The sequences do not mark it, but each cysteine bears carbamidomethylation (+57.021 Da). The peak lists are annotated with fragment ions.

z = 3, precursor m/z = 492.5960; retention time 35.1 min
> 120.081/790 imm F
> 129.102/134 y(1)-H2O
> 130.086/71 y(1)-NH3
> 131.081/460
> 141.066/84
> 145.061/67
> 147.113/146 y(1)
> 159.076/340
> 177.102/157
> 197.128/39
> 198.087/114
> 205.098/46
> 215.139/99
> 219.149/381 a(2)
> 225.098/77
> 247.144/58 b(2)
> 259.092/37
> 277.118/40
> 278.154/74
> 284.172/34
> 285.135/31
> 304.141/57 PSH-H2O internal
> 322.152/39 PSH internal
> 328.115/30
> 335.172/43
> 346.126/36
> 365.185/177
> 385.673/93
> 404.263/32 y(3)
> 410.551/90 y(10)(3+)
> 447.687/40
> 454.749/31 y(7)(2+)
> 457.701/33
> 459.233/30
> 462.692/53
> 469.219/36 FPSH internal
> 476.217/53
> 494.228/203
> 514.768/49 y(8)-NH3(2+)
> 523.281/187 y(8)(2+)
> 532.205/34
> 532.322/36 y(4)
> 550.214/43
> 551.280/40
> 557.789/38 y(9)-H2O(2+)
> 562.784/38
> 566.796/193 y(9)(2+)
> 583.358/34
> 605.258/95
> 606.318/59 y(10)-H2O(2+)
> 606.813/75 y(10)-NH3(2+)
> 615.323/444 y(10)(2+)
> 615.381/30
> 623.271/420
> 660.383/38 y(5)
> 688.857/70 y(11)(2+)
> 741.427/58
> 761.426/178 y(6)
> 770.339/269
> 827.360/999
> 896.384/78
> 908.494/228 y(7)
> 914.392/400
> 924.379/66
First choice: VFPSHFTQQRTK
How sure: very high
Competing matches: none
PTMs: none
Calculated mass: 1474.7681 Da
Precursor error: -1.3 ppm
Intensity explained: 40%
Neutral mass: 1474.766 Da

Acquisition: enzyme=trypsin. Spectra were recorded on Orbitrap Exploris 480 using HCD fragmentation.